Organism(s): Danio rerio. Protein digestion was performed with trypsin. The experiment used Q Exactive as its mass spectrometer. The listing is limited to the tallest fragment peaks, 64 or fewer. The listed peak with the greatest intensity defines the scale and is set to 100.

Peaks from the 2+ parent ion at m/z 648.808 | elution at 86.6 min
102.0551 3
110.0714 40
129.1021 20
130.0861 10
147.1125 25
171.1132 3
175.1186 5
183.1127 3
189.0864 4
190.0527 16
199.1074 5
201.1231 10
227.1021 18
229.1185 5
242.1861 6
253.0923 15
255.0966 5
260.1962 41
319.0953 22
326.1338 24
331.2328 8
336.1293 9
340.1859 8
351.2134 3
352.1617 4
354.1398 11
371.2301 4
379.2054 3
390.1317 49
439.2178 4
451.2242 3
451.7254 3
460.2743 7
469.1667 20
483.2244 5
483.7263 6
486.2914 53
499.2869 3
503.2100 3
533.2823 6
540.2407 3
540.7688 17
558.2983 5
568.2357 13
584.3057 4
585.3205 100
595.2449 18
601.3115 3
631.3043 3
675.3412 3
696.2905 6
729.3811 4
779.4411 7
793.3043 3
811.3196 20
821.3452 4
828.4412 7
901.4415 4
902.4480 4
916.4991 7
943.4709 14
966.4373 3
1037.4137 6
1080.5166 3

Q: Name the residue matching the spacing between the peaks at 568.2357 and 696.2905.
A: They sit 128.0548 apart, and that matches glutamine (Q) (residue mass 128.0586).

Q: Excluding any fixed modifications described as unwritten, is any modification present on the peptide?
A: Negative.

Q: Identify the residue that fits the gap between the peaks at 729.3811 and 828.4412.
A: Taking the difference yields 99.0601, in agreement with valine (V), residue mass 99.0684.

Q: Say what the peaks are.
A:
- 147.11: y_1 +K
- 260.20: y_2 +L
- 486.29: y_4 +PE
- 601.31: y_5 +D
- 729.38: y_6 +Q
- 828.44: y_7 +V
- 943.47: y_8 +D
- 540.77: y_9^2 +H
- 354.14: b_3 +SEH
- 469.17: b_4 +D
- 568.24: b_5 +V
- 696.29: b_6 +Q
- 811.32: b_7 +D
- 1037.41: b_9 +PE
- 129.10: y_1-H2O
- 130.09: y_1-NH3
- 242.19: y_2-H2O
- 371.23: y_3-H2O
- 336.13: b_3-H2O
- 793.30: b_7-H2O
- 189.09: a_2
- 540.24: a_5
- 199.11: internal PE-CO
- 227.10: internal PE
- 253.09: internal HD
- 340.19: internal PEL
- 352.16: internal HDV
- 102.06: imm E
- 110.07: imm H

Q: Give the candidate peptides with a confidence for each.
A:
1. SEHDVQDPELK 99%

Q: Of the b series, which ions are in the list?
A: b3, b4, b5, b6, b7 and b9.

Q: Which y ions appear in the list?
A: y1, y2, y4, y5, y6, y7, y8 and y9.

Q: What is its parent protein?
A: Novel protein similar to human proliferation-associated 2G4 protein (PA2G4) (pa2g4a, Q8AW82), residues 344 to 354.